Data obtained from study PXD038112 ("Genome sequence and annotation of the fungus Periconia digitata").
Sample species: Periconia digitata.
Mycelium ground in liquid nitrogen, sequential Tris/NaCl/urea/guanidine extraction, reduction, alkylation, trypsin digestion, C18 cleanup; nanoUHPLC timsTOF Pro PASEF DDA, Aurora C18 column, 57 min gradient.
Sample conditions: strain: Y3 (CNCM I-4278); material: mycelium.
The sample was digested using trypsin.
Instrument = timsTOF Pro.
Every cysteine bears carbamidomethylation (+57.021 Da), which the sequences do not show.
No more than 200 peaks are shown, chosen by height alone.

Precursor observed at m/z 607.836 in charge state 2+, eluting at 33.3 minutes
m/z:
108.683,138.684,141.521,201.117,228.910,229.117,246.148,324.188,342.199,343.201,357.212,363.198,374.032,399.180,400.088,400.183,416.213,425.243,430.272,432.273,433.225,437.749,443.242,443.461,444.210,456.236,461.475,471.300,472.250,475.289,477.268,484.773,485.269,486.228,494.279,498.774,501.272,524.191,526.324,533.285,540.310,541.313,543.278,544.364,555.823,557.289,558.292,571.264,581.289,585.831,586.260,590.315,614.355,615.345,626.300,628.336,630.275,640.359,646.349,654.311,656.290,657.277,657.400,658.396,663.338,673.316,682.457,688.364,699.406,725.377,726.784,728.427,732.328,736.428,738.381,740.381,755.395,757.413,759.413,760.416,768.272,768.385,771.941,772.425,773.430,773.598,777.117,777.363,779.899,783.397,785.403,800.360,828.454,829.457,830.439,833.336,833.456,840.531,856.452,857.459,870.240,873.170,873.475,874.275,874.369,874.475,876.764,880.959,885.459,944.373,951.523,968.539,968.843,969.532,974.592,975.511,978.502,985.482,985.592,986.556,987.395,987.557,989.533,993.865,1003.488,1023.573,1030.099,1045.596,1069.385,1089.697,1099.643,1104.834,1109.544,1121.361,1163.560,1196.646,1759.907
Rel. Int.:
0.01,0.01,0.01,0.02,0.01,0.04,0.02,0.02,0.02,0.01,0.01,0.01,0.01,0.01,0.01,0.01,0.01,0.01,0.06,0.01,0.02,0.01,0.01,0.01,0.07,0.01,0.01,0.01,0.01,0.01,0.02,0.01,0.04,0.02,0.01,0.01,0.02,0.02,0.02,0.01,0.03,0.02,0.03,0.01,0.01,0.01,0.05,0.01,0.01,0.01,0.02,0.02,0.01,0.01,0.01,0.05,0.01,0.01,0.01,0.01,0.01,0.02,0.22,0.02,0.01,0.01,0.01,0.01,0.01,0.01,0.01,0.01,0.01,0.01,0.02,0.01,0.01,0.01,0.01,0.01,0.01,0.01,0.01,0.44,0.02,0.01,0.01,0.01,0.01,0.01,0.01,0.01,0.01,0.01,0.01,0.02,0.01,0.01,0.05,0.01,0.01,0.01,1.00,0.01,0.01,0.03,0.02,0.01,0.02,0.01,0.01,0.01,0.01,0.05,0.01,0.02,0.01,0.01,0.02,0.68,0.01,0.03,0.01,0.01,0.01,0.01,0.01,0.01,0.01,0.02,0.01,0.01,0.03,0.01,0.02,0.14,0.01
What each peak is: y4 at 430.27, y6 +NI at 657.40, y7 +D at 772.43, y8 +T at 873.48, y9 +L at 986.56, y10 +I at 1099.64, b2 +DI at 229.12, b3 +L at 342.20, b4 +T at 443.24, b7 +DNI at 785.40, b8 +A at 856.45, b9 +L at 969.53, y5-NH3 at 526.32, y7-NH3 at 755.40, y9-H2O at 968.54, y9-H2O++ at 484.77, y9-NH3++ at 485.27, b3-H2O at 324.19, b4-H2O at 425.24, b6-H2O at 654.31, b7-NH3 at 768.39, b9-H2O at 951.52, b3 iso1 at 343.20, y7 iso1 at 773.43, b8 iso1 at 857.46, y8 iso1 at 874.48, y9 iso1 at 987.56
Interpretation: DILTDNIALAR
Probability: 0.99
Competing matches: none found
Mods: none
Formula: C52H91N15O18
Bonds covered: 8 of 10
Protein match: Uncharacterized protein (PDIGIT_LOCUS6800, A0A9W4UCM3)
Position in protein: 204-214
Organism: Periconia digitata
Neutral mass: 1213.657 Da